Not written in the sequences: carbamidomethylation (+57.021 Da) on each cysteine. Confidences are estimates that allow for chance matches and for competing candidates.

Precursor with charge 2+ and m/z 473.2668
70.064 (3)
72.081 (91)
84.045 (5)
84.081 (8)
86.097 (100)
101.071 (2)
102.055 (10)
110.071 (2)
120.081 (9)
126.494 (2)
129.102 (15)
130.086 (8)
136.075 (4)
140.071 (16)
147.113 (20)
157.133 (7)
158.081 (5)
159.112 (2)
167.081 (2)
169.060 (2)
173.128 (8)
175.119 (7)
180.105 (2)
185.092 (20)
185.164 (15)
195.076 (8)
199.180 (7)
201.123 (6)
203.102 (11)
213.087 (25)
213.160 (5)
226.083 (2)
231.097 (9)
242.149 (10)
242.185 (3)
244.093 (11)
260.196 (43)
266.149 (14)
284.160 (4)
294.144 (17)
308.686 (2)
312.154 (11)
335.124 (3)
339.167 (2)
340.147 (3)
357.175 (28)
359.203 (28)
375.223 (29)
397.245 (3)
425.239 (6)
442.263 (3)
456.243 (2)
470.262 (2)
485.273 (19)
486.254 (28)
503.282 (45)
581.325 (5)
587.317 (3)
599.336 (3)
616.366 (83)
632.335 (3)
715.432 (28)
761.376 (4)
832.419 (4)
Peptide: ETVLQDLK (near certain)
Modifications: none; Cleavages seen: 6 of 7; Organism: Sordaria macrospora; Precursor neutral mass: 944.519 Da
Matched peaks:
70.064 (3) (unknown)
72.081 (91) (immonium V)
84.045 (5) (immonium E-H2O)
84.081 (8) (immonium K-NH3)
86.097 (100) (immonium L/I)
101.071 (2) (immonium Q)
102.055 (10) (a1+)
110.071 (2) (unknown)
120.081 (9) (unknown)
126.494 (2) (unknown)
129.102 (15) (y1-H2O+)
130.086 (8) (y1-NH3+)
136.075 (4) (unknown)
140.071 (16) (unknown)
147.113 (20) (y1+)
157.133 (7) (unknown)
158.081 (5) (unknown)
159.112 (2) (unknown)
167.081 (2) (unknown)
169.060 (2) (unknown)
173.128 (8) (internal-TV-CO)
175.119 (7) (unknown)
180.105 (2) (unknown)
185.092 (20) (unknown)
185.164 (15) (internal-VL-CO)
195.076 (8) (unknown)
199.180 (7) (unknown)
201.123 (6) (internal-TV)
203.102 (11) (a2+)
213.087 (25) (b2-H2O+)
213.160 (5) (internal-VL)
226.083 (2) (unknown)
231.097 (9) (b2+)
242.149 (10) (internal-LQ)
242.185 (3) (y2-H2O+)
244.093 (11) (internal-QD)
260.196 (43) (y2+)
266.149 (14) (unknown)
284.160 (4) (unknown)
294.144 (17) (unknown)
308.686 (2) (y5++)
312.154 (11) (b3-H2O+)
335.124 (3) (unknown)
339.167 (2) (unknown)
340.147 (3) (unknown)
357.175 (28) (internal-LQD)
359.203 (28) (unknown)
375.223 (29) (y3+)
397.245 (3) (unknown)
425.239 (6) (b4-H2O+)
442.263 (3) (internal-TVLQ)
456.243 (2) (internal-VLQD)
470.262 (2) (internal-LQDL)
485.273 (19) (y4-H2O+)
486.254 (28) (y4-NH3+)
503.282 (45) (y4+)
581.325 (5) (unknown)
587.317 (3) (unknown)
599.336 (3) (y5-NH3+)
616.366 (83) (y5+)
632.335 (3) (unknown)
715.432 (28) (y6+)
761.376 (4) (unknown)
832.419 (4) (unknown)

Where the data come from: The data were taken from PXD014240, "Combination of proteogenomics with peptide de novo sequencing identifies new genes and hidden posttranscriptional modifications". Sample: Sordaria macrospora. Sample conditions: strain: R19027 (wild type); genotype: wild type; genome: PRJNA391581; material: mycelium; time: 7 days; medium: BMM liquid medium; method: trypsin digestion, pH 8. The proteins were cleaved with trypsin.